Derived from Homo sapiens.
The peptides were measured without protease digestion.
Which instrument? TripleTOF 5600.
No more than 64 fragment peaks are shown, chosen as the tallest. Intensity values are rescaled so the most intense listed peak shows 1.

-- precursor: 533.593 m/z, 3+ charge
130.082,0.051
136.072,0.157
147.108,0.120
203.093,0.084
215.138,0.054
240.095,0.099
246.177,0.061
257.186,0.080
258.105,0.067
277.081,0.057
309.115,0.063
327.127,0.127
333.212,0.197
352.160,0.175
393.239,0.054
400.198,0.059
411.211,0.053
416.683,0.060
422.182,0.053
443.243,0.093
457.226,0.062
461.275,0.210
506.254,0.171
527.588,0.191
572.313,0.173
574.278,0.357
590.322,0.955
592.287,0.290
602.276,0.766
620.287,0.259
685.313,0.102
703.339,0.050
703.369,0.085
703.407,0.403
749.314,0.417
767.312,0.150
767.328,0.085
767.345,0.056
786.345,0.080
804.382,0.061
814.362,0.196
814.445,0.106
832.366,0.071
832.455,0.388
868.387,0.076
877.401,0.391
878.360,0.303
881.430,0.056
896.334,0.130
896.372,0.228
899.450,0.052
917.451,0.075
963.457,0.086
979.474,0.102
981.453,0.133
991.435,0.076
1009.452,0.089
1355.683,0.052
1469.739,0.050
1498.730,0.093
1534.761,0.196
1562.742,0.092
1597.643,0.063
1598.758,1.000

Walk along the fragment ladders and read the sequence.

Neutral precursor mass: 1597.757 Da, from m/z 533.593 at charge 3+.

The y ions, taken from the C-terminus, build up from water plus a proton (19.018):
y2 246.177: +227.159 = a mass that would fit K + V
y3 333.212: +87.035 = S
y4 461.275: +128.063 = Q
y5 590.322: +129.047 = E
y6 703.407: +113.085 = L/I
y7 832.455: +129.048 = E
y8 979.474: +147.019 = M(+15.99)
Subtract the last y ion from the whole peptide (MH+): 619.29 = a stretch of undetermined residues

Beginning at a proton (1.007), read the b ions from the N-terminus:
b? 400.198: +399.191 = a stretch of undetermined residues
b? 457.226: +57.028 = G
b? 620.287: +163.061 = Y
b? 767.312: +147.025 = M(+15.99)
b? 896.372: +129.060 = E
b? 1009.452: +113.080 = L/I

Combined: <399.191>GYM(ox)ELEQS<227.159>. These steps give only the mass of each gap. L stands for leucine or isoleucine, which have the same mass.

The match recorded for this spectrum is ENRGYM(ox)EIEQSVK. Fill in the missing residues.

399.191 = ENR (calculated 399.187)
227.159 = VK (calculated 227.163)
Whole peptide: calculated 1597.741 Da, measured 1597.757.

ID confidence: high, 99%
Peak labels: 246.177 -> y2 +VK | 333.212 -> y3 +S | 461.275 -> y4 +Q | 590.322 -> y5 +E | 703.407 -> y6 +I | 832.455 -> y7 +E | 979.474 -> y8 +M(ox) | 1355.683 -> y11 +RGY | 1469.739 -> y12 +N | 400.198 -> b3 +ENR | 457.226 -> b4 +G | 620.287 -> b5 +Y | 767.312 -> b6 +M(ox) | 896.372 -> b7 +E | 1009.452 -> b8 +I | 572.313 -> y5-H2O | 814.445 -> y7-H2O | 602.276 -> b5-H2O | 749.314 -> b6-H2O | 832.366 -> b7-CH4SO | 878.360 -> b7-H2O | 991.435 -> b8-H2O | 592.287 -> a5 | 981.453 -> a8 | 527.588 -> parent-H2O^3 | 1598.758 -> parent